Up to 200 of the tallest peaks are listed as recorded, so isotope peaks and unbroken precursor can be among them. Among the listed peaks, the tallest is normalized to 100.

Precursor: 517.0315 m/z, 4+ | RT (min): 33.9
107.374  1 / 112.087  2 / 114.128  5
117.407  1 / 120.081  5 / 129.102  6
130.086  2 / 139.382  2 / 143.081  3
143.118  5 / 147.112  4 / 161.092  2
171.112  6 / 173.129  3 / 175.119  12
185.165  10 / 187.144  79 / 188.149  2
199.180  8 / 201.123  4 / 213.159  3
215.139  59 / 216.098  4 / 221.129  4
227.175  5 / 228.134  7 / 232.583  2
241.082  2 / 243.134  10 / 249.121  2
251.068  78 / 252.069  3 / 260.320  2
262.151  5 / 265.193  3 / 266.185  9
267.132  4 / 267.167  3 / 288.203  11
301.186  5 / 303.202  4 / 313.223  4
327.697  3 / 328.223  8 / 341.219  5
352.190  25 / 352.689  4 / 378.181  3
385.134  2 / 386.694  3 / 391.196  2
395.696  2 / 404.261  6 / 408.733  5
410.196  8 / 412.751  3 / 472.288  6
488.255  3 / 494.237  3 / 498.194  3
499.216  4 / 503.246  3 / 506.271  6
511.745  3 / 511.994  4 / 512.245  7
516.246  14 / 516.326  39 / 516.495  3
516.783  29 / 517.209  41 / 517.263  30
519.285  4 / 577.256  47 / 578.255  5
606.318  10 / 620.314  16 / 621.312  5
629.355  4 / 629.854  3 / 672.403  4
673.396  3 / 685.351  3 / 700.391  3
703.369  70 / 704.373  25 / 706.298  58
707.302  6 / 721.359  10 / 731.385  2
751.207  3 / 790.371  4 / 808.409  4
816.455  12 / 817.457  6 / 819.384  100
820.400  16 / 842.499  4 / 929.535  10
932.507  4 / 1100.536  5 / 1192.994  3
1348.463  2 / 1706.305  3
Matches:
1) TRTFNTSTGGLLLPSDTKR: 99%
Mods: none
Theoretical neutral mass: 2064.0964 Da
Intensity explained: 24%
Backbone bonds with an ion: 12 of 18
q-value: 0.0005
Organism: Homo sapiens
Precursor neutral mass: 2064.097 Da
Residues whose order the peaks leave open: T1-F4, T8-G10, T17-K18
Peak labels: 703.369 = y6, 352.190 = y6++, 704.373 = y6 isotope, 620.314 = b5, 175.119 = y1, 816.455 = y7, 929.535 = y8, 721.359 = b6, 606.318 = y5, 228.134 = internal-GGL, 512.245 = b10++, 817.457 = y7 isotope, 404.261 = y3, 506.271 = b4, 120.081 = imm(F), 408.733 = y7++, 341.219 = internal-GGLL, 621.312 = b5 isotope, 629.355 = y12++, 216.098 = internal-TGG, 519.285 = y4, 352.689 = y6++ isotope, 629.854 = y12++ isotope, 395.696 = b7-H2O++, 112.087 = imm(R-NH3)
Likely also present: TLLEGEESR (2+, m/z 517.26): 215.139 = b2, 262.151 = y2, 328.223 = b3, 577.256 = y5, 706.298 = y6, 819.384 = y7

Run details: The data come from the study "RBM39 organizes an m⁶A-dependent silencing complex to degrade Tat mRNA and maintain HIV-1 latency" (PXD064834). Organism(s): Homo sapiens. Conditions of this sample: strain: J-Lat 10.6 (latently HIV-1-infected Jurkat); material: cell lysate; extract: RNA pull-down eluate. enzyme=trypsin. Mass spectrometer: Orbitrap Fusion Lumos. Fragmentation method: HCD.